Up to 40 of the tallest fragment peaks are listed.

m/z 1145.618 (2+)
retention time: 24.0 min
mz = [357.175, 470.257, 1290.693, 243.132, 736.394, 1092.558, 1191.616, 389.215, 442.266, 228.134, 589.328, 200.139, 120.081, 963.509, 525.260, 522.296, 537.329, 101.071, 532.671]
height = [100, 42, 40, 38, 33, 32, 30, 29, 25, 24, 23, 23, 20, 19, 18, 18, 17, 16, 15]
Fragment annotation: 389.215 (y3), 589.328 (y5), 736.394 (y6), 963.509 (y8), 1092.558 (y9), 1191.616 (y10), 1290.693 (y11), 243.132 (b2), 357.175 (b3), 470.257 (b4), 442.266 (a4), 200.139 (internal-NL-CO), 228.134 (internal-NL), 101.071 (Imm-Q), 120.081 (Imm-F)
Proposed peptide: LENLLGSSSVVVENLFSINQK
Confidence: 0.99
Mods: none | Chemical formula: C101H168N26O34 | Cleavages seen: 10 of 20 | Protein's organism: Dictyostelium discoideum | Measured neutral mass: 2289.221 Da

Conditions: The study covers Dictyostelium discoideum and Salmonella enterica subsp. enterica serovar Typhimurium str. 14028S. Recorded for this sample: fraction: gel slice 3. Enzymatic digestion was performed using trypsin. Instrument: Q Exactive; fragmentation: HCD.